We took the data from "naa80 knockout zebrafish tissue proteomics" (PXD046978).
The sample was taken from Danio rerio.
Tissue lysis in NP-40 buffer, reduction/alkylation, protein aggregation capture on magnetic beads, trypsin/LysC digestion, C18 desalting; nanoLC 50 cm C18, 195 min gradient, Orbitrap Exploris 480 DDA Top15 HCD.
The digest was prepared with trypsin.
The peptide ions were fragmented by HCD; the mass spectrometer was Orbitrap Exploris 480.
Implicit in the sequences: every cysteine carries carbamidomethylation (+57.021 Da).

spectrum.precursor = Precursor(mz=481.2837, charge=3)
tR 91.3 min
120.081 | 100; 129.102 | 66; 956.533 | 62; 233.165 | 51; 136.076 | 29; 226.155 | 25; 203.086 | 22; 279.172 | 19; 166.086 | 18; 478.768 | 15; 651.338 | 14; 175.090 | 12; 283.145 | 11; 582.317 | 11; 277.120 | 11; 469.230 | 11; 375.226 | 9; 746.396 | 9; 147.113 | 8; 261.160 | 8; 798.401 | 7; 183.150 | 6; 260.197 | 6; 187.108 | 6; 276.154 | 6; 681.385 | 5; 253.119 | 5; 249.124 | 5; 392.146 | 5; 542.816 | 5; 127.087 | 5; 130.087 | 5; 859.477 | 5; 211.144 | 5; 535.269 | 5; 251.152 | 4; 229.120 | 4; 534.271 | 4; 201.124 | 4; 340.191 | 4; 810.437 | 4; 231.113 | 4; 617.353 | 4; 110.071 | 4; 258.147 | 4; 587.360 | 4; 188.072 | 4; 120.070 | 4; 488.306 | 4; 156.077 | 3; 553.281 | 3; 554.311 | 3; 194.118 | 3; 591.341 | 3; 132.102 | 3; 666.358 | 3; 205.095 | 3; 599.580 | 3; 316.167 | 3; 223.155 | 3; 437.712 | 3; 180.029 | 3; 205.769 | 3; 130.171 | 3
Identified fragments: 147.11 y1 +K; 276.15 y2 +E; 375.23 y3 +V; 488.31 y4 +I; 617.35 y5 +E; 746.40 y6 +E; 859.48 y7 +I; 956.53 y8 +P; 478.77 y8(2+); 542.82 y9(2+) +K; 591.34 y10(2+) +P; 261.16 b2 +FL; 129.10 y1-18; 130.09 y1-17; 258.15 y2-18; 233.17 a2; 183.15 internal LP-28; 201.12 internal VE-28; 211.14 internal LP; 226.16 internal PK; 229.12 internal VE; 469.23 internal PIEE; 582.32 internal PIEEI; 681.39 internal PIEEIV; 120.08 imm. F
Peptide candidates:
1. FLPKPIEEIVEK | 99%
Mods: none; Calculated mass: 1440.8228 Da; Mass error: +4.5 ppm; Cleavages seen: 10 of 11; From protein: Uncharacterized protein ces2b (ces2b, A0A8M9PZ17); Protein positions: 1369-1380; Measured neutral mass: 1440.829 Da